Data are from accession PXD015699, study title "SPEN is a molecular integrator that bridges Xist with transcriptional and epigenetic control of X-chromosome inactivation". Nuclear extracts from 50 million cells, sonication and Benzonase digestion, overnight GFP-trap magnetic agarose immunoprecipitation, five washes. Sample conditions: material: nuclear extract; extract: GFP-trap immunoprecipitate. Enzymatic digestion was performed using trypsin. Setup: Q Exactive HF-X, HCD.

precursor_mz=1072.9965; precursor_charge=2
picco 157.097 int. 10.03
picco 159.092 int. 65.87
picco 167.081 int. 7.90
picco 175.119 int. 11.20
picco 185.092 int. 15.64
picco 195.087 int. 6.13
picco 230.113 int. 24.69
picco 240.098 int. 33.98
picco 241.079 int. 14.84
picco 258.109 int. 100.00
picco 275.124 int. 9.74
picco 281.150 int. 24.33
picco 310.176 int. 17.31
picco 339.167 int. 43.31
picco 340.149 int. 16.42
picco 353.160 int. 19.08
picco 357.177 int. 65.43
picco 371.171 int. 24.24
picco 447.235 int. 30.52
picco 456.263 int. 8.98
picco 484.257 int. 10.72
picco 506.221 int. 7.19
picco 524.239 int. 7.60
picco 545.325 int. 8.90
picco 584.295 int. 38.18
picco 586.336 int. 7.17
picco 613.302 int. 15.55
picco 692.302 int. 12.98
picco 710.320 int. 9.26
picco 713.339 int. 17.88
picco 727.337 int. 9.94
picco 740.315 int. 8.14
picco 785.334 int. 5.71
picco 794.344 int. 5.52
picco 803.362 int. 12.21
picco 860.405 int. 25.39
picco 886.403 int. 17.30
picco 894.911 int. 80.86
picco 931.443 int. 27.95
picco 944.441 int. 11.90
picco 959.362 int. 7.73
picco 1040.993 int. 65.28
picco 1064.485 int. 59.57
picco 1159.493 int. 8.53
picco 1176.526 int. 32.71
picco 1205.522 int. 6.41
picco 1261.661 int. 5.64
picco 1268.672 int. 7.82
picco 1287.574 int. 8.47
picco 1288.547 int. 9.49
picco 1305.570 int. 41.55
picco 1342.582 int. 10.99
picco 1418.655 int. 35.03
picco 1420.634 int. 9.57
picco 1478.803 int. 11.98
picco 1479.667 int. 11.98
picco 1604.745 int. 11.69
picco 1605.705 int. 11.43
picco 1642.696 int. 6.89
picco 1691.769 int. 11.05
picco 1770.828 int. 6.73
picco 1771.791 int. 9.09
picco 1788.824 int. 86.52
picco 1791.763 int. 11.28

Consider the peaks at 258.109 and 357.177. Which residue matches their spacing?
Subtraction gives 99.068, which matches the residue mass of valine (V) (99.068).

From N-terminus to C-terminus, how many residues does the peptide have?
The peptide has 17 residues.

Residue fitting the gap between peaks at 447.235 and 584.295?
The spacing of 137.060 matches histidine (H), whose residue mass is 137.059.

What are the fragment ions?
310.18 y2 | 447.24 y3 | 584.30 y4 | 713.34 y5 | 860.41 y6 | 931.44 y7 | 1176.53 y9 | 1305.57 y10 | 1418.66 y11 | 1604.75 y12 | 1691.77 y13 | 1788.82 y14 | 894.91 y14^2 | 944.44 y15^2 | 258.11 b2 | 357.18 b3 | 727.34 b6 | 1159.49 y9-NH3 | 1288.55 y10-NH3 | 1771.79 y14-NH3 | 886.40 y14-NH3^2 | 240.10 b2-H2O | 241.08 b2-NH3 | 339.17 b3-H2O | 340.15 b3-NH3 | 524.24 b5-NH3 | 710.32 b6-NH3 | 230.11 a2 | 1064.49 precursor-NH3^2 | 157.10 PS-CO internal | 167.08 PS-H2O internal | 185.09 PS internal | 275.12 HH internal | 353.16 PSW-H2O internal | 371.17 PSW internal | 484.26 PSWL internal | 613.30 PSWLE internal | 159.09 imm(W)

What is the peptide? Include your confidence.
QEVPSWLENMAFEHHYK
Conf.: confident, 99%
Lower-ranked matches: nothing close

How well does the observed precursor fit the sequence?
The error is -0.1 ppm, given a calculated m/z of 1072.9966.

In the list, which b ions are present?
b2, b3 and b6.